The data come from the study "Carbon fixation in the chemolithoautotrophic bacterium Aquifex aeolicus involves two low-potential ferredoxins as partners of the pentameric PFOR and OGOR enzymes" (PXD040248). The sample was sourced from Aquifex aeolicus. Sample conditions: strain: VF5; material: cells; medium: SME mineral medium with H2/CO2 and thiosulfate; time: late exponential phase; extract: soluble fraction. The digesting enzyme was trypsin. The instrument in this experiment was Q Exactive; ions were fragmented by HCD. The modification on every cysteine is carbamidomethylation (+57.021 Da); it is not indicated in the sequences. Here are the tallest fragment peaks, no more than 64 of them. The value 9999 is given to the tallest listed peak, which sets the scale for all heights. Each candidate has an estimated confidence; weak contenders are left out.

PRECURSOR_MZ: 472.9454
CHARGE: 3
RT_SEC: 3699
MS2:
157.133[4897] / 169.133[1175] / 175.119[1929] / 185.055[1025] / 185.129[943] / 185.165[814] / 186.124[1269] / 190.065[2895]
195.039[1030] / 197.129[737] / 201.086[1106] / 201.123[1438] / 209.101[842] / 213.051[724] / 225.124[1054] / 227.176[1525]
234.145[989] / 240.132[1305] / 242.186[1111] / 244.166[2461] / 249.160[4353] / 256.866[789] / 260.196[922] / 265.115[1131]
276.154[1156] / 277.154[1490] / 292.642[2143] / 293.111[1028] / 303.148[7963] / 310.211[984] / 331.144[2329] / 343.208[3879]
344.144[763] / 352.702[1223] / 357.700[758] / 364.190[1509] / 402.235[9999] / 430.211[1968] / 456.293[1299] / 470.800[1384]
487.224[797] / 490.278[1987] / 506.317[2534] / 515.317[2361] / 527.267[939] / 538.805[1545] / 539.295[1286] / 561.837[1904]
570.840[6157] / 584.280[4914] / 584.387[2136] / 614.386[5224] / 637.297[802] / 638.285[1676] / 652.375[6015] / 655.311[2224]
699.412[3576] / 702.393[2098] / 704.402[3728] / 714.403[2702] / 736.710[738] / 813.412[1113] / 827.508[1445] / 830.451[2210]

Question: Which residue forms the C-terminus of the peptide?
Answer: That is arginine (R).

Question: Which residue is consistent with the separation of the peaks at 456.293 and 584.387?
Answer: Taking the difference yields 128.094, in agreement with lysine (K), residue mass 128.095.

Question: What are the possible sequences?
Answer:
* IYEAIKDKIPAR - 0.99

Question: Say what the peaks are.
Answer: 570.840 y10++ | 652.375 y11++ | 249.160 a2 | 343.208 y3 | 699.412 y6 | 506.317 y9++ | 584.387 y5 | 175.119 y1 | 561.837 y10-H2O++ | 277.154 b2 | 827.508 y7 | 470.800 y8++ | 456.293 y4

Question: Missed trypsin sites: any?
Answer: Cleavage did not occur after K6 and K8; the total is 2.

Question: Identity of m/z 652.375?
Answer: The peak at m/z 652.375 belongs to y11++, i.e. the last 11 residues (YEAIKDKIPAR), charge 2+.

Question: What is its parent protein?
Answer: 5,10-methylenetetrahydrofolate reductase (metF, O67422), residues 283 to 294.

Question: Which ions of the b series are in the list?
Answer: b2.